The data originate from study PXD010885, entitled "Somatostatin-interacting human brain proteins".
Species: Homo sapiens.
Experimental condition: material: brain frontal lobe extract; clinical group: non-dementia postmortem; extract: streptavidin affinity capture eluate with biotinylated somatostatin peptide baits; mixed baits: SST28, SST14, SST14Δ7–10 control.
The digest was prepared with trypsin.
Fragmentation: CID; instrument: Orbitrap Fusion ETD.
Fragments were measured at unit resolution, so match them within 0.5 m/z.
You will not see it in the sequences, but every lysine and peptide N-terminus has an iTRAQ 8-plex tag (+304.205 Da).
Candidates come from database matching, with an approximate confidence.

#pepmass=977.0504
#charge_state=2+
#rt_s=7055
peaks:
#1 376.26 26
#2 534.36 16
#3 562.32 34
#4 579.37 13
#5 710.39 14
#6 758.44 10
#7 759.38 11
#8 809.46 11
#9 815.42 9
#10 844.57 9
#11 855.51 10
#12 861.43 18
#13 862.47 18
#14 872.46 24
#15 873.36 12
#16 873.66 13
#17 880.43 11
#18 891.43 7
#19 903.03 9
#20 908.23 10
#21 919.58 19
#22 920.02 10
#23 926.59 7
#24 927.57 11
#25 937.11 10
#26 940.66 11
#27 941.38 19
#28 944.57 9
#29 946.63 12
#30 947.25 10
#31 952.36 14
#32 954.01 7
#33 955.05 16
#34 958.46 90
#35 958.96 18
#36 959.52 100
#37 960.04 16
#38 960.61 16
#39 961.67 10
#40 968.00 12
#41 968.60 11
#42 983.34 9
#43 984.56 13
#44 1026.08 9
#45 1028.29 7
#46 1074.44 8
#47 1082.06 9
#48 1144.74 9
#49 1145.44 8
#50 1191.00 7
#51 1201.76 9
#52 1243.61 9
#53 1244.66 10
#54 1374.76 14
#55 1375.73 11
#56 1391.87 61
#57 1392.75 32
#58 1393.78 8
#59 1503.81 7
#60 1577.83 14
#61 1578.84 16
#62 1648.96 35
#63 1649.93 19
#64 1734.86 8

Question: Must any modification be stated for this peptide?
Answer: Modifications to report: none.

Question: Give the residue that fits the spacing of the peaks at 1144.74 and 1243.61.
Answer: With a residue mass of 99.07, valine (V) matches the gap of 98.87.

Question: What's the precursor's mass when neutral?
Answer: Taking the proton mass 1.00728 off the m/z and then multiplying by 2 gives 1952.086 Da.

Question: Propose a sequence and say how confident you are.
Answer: AWPTAEIAVMGAK
Conf.: confident

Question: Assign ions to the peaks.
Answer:
y3: 579.37
y4: 710.39
y5: 809.46
y6: 880.43
y11: 1391.87
y12: 1577.83
b1: 376.26
b2: 562.32
b8: 1144.74
b9: 1243.61
b10: 1374.76
y6-H2O: 862.47
a2: 534.36
precursor-H2O++: 968.00
b10 13C: 1375.73
y11 13C: 1392.75
y12 13C: 1578.84